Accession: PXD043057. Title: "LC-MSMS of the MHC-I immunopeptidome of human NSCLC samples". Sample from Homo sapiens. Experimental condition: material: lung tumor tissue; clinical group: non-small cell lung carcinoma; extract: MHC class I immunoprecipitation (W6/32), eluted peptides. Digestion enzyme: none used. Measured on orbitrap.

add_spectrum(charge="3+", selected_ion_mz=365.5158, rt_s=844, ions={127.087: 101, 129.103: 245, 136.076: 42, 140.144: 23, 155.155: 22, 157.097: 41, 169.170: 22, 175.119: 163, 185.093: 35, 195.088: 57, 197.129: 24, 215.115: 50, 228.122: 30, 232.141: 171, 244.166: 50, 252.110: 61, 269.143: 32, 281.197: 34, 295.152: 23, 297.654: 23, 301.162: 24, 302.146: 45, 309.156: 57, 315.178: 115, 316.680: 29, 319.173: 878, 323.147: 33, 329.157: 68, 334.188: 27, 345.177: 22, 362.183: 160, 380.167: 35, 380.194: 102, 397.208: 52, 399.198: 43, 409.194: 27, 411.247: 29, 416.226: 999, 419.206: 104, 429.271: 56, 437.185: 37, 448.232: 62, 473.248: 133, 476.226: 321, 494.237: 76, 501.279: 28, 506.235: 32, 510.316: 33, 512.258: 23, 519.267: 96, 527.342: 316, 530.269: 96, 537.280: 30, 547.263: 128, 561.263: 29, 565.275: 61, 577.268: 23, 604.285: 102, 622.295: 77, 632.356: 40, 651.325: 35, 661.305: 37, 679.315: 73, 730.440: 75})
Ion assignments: [(175.12, "y1+"), (232.14, "y2+"), (319.17, "y3+"), (416.23, "y4+"), (473.25, "y5+"), (530.27, "y6+"), (380.19, "b3+"), (494.24, "b5+"), (565.28, "b6+"), (622.30, "b7+"), (679.32, "b8+"), (215.12, "y2-NH3+"), (301.16, "y3-H2O+"), (302.15, "y3-NH3+"), (399.20, "y4-NH3+"), (228.12, "y5-H2O++"), (512.26, "y6-H2O+"), (362.18, "b3-H2O+"), (419.21, "b4-H2O+"), (476.23, "b5-H2O+"), (547.26, "b6-H2O+"), (604.29, "b7-H2O+"), (661.31, "b8-H2O+"), (537.28, "a6+"), (651.33, "a8+"), (157.10, "PS-CO internal"), (185.09, "PS internal"), (195.09, "HG internal"), (252.11, "HGG internal"), (323.15, "HGGA internal")]
First choice: EIHGGAGGPSGR 0.99
Elemental formula: C44H71N17O16
Explained intensity: 68%
Source protein: Ubiquitin-conjugating enzyme E2 S (UBE2S, Q16763)
Residues: 153-164
Protein's organism: Homo sapiens
Order not shown by the fragments: E1-H3